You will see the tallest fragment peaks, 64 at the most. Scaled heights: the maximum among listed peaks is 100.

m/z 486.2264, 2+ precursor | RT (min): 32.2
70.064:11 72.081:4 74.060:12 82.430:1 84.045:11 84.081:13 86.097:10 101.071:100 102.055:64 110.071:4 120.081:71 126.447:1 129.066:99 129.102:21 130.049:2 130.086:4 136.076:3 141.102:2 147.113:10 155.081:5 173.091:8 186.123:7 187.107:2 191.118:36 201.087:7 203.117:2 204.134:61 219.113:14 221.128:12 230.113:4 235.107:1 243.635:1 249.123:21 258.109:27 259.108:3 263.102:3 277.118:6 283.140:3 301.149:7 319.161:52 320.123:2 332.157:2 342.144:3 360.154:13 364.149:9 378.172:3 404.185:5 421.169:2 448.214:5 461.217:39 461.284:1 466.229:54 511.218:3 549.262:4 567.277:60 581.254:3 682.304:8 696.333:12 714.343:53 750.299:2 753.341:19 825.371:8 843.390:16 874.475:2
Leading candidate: GAEFTFDGK
Match confidence: near certain
Modified residues: none; Molecular formula: C44H62N10O15; Theoretical neutral mass: 970.4396 Da; Error: -1.4 ppm; Matched intensity: 81%; Backbone bonds with an ion: 7 of 8; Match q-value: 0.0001; Protein: Phosphoribulokinase/uridine kinase domain-containing protein (SMACR_05577, A0A8S8ZCX4); Protein positions: 101-109; Organism: Sordaria macrospora
Peaks accounted for:
  101.071 a2
  129.066 b2
  120.081 imm(F)
  102.055 imm(E)
  204.134 y2
  567.277 y5
  466.229 y4
  714.343 y6
  319.161 y3
  258.109 b3
  129.102 y1-H2O
  249.123 FT internal
  843.390 y7
  84.081 imm(K-NH3)
  74.060 imm(T)
  221.128 FT-CO internal
  696.333 y6-H2O
  84.045 imm(E-H2O)
  147.113 y1
  364.149 TFD internal
  825.371 y7-H2O
  173.091 AE-CO internal
  186.123 y2-H2O
  201.087 AE internal
  301.149 y3-H2O
  277.118 EF internal
  448.214 y4-H2O
  230.113 a3
  130.086 y1-NH3
  549.262 y5-H2O
  511.218 FTFD internal
  263.102 FD internal
  259.108 EF-H2O internal
  320.123 FDG internal
  421.169 TFDG internal
  187.107 y2-NH3
  235.107 FD-CO internal

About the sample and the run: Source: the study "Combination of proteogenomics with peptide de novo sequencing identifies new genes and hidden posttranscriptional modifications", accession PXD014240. The sample was prepared from Sordaria macrospora. Experimental condition: strain: R19027 (wild type); genotype: wild type; genome: PRJNA391581; material: mycelium; time: 7 days; medium: BMM liquid medium; method: trypsin digestion, pH 8. Proteolysis was carried out with trypsin.